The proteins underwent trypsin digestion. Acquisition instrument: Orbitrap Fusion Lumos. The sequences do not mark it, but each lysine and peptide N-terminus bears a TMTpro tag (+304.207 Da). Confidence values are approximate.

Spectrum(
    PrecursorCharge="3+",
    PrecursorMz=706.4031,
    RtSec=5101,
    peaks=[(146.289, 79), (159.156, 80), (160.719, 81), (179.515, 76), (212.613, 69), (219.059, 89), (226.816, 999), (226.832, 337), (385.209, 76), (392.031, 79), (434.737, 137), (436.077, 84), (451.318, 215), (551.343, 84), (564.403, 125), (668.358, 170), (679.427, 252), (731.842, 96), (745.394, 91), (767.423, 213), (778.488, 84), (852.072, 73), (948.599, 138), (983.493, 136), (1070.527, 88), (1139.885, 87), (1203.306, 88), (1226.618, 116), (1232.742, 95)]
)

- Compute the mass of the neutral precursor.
  By the relation M = (m/z − 1.00728) × 3, M is 2116.187 Da.

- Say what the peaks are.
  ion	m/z
int GIVD	385.209
y1	451.318
y2	564.403
b3	668.358
y3	679.427
b4	767.423
y6	948.599
b6	983.493
b7	1070.527
b9	1226.618

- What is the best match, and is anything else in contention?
  FTDVTDSVGIVDLK
Probability correct: 0.99